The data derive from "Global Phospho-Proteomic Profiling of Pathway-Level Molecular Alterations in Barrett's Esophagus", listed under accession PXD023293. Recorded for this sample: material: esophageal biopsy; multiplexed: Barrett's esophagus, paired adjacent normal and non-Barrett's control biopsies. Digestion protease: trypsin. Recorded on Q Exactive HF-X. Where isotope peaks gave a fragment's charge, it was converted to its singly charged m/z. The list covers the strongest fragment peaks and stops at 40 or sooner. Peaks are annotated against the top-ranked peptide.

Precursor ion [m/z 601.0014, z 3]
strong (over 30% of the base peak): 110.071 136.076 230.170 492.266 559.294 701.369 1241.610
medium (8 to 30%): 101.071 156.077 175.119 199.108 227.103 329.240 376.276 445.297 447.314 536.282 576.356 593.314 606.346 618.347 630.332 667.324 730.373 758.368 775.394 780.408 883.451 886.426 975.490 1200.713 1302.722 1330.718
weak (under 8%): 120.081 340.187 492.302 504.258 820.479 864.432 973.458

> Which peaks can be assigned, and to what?
b2+ = 492.266 | b4+ = 758.368 | b5+ = 886.426 | b6+ = 973.458 | b7+ = 1330.718 | a3+ = 593.314 | a4+ = 730.373 | a7+ = 1302.722 | int(PEI) = 340.187 | imm Q = 101.071 | imm H = 110.071 | imm F = 120.081 | intact tag = 230.170

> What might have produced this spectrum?
[+229.1629]-FDEHQSK[+229.1629]PEIL 0.98

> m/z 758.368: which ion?
m/z 758.368 is identified as b4+, representing the first 4 residues (FDEH), charge 1+.

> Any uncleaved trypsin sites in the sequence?
There are none.

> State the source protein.
Collagen alpha-3(VI) chain (COL6A3, P12111), residues 890 to 900.

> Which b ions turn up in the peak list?
b2, b4, b5, b6 and b7.